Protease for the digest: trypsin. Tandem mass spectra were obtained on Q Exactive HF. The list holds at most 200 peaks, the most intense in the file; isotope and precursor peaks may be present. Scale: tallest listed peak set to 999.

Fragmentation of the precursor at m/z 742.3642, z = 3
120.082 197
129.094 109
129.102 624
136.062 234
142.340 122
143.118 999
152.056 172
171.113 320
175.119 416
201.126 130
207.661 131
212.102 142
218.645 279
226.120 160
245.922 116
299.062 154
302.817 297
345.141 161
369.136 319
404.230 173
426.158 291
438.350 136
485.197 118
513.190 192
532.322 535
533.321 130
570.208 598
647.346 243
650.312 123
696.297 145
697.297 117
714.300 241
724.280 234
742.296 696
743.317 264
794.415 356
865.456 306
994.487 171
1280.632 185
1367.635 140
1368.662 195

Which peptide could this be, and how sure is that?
{"GLQTDQSKSGTQEAFDKTQR": "confident"}

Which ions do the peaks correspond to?
120.082 immonium F, 143.118 a2, 171.113 b2, 175.119 y1, 345.141 internal QTD, 404.230 y3, 532.322 y4, 533.321 y4 13C, 647.346 y5, 794.415 y6, 865.456 y7, 994.487 y8, 1280.632 y11, 1367.635 y12

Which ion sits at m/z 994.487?
The ion at m/z 994.487 is y8, corresponding to the last 8 residues (EAFDKTQR), charge 1+.

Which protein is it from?
Heat shock protein hsp9 (ALT_0242, A0AAN4PBE3, Aspergillus lentulus), residues 43 to 62.

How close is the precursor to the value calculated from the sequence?
Error in ppm: -0.6 (calculated m/z 742.3646).

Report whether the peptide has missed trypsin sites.
2, on the C-terminal side of K8 and K17.